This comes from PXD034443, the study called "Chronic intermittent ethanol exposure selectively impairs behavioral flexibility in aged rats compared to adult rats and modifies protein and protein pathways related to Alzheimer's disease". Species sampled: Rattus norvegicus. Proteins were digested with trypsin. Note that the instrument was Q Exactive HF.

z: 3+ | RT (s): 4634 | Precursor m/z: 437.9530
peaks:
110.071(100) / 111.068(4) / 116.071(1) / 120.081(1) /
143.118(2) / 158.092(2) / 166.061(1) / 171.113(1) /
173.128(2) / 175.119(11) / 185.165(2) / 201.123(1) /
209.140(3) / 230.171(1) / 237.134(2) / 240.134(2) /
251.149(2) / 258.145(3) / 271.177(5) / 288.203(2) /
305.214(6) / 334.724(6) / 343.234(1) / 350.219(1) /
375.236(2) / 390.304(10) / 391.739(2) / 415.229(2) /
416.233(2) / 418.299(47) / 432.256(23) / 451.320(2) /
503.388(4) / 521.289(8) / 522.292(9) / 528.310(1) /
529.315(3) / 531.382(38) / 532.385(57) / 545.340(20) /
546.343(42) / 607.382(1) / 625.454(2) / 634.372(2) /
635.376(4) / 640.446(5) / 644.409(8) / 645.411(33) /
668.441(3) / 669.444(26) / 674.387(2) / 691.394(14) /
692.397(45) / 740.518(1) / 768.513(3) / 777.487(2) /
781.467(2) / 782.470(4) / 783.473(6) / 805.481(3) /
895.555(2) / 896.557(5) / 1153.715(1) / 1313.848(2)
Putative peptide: [TMTpro]-ILHVLGSIR
How sure: very high
PTMs: a TMTpro tag on the N-terminus | Chemical formula: C54[13C]7H107N15[15N]2O14 | Error: +1.0 ppm | Intensity explained: 52% | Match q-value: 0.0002 | Precursor neutral mass: 1310.837 Da | Order not shown by the fragments: none
Matched peaks: 175.119 = y1 +R, 288.203 = y2 +I, 375.236 = y3 +S, 432.256 = y4 +G, 545.340 = y5 +L, 644.409 = y6 +V, 781.467 = y7 +H, 418.299 = b1 +[TMTpro]-I, 531.382 = b2 +L, 668.441 = b3 +H, 334.724 = b3²⁺, 158.092 = y1-NH3, 271.177 = y2-NH3, 415.229 = y4-NH3, 528.310 = y5-NH3, 390.304 = a1, 503.388 = a2, 640.446 = a3, 143.118 = int(LG-CO), 171.113 = int(LG), 173.128 = int(SI-CO), 201.123 = int(SI), 209.140 = int(HV-CO), 237.134 = int(HV), 240.134 = int(LGS-H2O), 251.149 = int(LH), 258.145 = int(LGS), 350.219 = int(LHV), 110.071 = imm H, 305.214 = whole tag